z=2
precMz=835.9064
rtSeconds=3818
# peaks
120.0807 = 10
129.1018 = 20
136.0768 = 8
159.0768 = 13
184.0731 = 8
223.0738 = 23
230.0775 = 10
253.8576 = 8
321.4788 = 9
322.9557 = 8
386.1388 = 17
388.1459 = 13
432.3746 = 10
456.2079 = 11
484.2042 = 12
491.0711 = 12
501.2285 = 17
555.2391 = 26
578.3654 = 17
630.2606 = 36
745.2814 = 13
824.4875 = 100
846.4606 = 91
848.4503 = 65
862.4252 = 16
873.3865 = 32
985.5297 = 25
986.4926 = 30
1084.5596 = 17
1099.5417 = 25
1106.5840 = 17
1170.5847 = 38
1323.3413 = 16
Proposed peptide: GTDNIALLKDPFYM(ox)G
Confidence: confident
Other candidates: none close
Molecular formula: C75H115N17O24S
Theoretical neutral mass: 1669.8022 Da
Error: -2.3 ppm
Intensity explained: 39%
Bond coverage: 9 of 14
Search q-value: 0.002
From protein: NAD-dependent malic enzyme, mitochondrial (ME2, P23368)
Protein's organism: Homo sapiens
Neutral mass: 1669.798 Da
Peak identities:
| m/z | ion |
|---|---|
| 1170.5847 | y10 |
| 630.2606 | y5 |
| 873.3865 | y7 |
| 555.2391 | b6-NH3 |
| 1099.5417 | y9 |
| 223.0738 | y2 |
| 1106.5840 | y10-CH4SO |
| 386.1388 | y3 |
| 501.2285 | b5 |
| 159.0768 | b2 |
| 388.1459 | b4 |
| 745.2814 | y6 |
| 484.2042 | b5-NH3 |
| 120.0807 | imm. F |
| 136.0768 | imm. Y |

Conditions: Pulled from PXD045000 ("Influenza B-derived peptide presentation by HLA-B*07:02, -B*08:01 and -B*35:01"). This sample is of Homo sapiens origin. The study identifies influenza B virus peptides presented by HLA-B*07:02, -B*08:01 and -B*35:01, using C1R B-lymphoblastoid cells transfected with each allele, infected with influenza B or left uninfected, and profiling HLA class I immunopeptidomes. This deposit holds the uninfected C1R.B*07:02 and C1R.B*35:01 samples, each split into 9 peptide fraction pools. Sample conditions: strain: C1R.B*07:02; material: B-lymphoblastoid cells; genotype: transfected with HLA-B*07:02; treatment: uninfected; extract: HLA class I peptides immunopurified with W6/32 antibody; fraction: pool 4. The spectra come from peptides that were not subjected to protease digestion. The spectra were recorded on Q Exactive.